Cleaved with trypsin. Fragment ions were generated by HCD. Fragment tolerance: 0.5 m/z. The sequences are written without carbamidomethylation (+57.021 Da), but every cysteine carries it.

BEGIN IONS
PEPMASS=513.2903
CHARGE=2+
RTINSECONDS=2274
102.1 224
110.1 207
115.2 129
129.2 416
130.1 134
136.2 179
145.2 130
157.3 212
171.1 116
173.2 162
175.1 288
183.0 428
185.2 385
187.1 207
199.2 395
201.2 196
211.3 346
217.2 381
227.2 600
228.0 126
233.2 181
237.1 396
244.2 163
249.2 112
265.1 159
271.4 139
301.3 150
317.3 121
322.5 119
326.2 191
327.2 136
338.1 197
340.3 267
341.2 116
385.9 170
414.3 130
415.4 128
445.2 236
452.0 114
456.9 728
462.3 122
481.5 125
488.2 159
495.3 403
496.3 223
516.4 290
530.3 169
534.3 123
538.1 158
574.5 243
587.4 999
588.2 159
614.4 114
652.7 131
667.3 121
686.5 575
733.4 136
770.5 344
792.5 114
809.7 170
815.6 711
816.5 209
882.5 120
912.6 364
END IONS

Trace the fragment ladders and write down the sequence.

The neutral mass of the precursor (m/z 513.2903, 2+) is 1024.566 Da.

In the y series, reading runs from the C-terminus and begins at water plus a proton (19.018):
y1 175.1: +156.1 = R
y3 317.3: +142.2 = a mass that would fit A + A
y4 445.2: +127.9 = K/Q
y5 516.4: +71.2 = A
y6 587.4: +71.0 = A
y7 686.5: +99.1 = V
y8 815.6: +129.1 = E
y9 912.6: +97.0 = P
MH+ - last y ion: 113.0 = L/I

From the N-terminus, the b series, with one proton (1.007) as its origin:
b2 211.3: +210.3 = possibly L/I + P (order not shown)
b3 340.3: +129.0 = E

What the steps support is LPEVAA(K/Q)[142.2]R; they leave the rest open. L = Leu or Ile.

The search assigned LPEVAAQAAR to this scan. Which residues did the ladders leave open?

142.2: AA, 142.074 by calculation
Its calculated mass is 1024.567 Da, and the precursor gives 1024.566.

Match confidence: firm
Labelled peaks: 175.1 is y1 +R, 317.3 is y3 +AA, 445.2 is y4 +Q, 516.4 is y5 +A, 587.4 is y6 +A, 686.5 is y7 +V, 815.6 is y8 +E, 912.6 is y9 +P, 456.9 is y9²⁺, 211.3 is b2 +LP, 340.3 is b3 +E, 157.3 is y1-H2O, 816.5 is y8 M+1